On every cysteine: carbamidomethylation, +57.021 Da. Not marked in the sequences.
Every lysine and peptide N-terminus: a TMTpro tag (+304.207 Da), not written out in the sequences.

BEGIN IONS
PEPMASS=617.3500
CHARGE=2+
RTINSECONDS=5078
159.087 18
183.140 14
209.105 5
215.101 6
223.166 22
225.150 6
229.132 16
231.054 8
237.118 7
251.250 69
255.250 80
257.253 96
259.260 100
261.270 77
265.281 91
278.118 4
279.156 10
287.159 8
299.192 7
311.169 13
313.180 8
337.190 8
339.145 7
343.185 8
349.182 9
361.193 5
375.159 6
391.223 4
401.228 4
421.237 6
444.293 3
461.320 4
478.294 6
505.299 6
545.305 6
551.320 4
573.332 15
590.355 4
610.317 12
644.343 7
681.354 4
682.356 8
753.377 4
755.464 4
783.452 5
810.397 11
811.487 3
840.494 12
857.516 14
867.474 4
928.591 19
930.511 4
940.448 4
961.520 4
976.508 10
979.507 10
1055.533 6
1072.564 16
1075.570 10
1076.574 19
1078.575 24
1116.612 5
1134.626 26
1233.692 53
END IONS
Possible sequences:
1. REPLGVCV (55%)
2. another sequence or form (45%)
Precursor neutral mass: 1232.685 Da
Ions assigned: 278.12: y2, 644.34: y6, 461.32: b1, 590.36: b2, 857.52: b5, 1116.61: b7, 573.33: b2-NH3, 840.49: b5-NH3, 1233.69: prec

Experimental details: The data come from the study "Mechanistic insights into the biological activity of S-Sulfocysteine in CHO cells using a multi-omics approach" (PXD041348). Sample: Cricetulus griseus. Sample conditions: run type: fraction series; strain: CHO-K1 GS; material: cells; extract: tryptic peptides, high pH reversed-phase fraction; fraction: fraction 2. Protease: trypsin. Acquisition instrument: timsTOF Pro.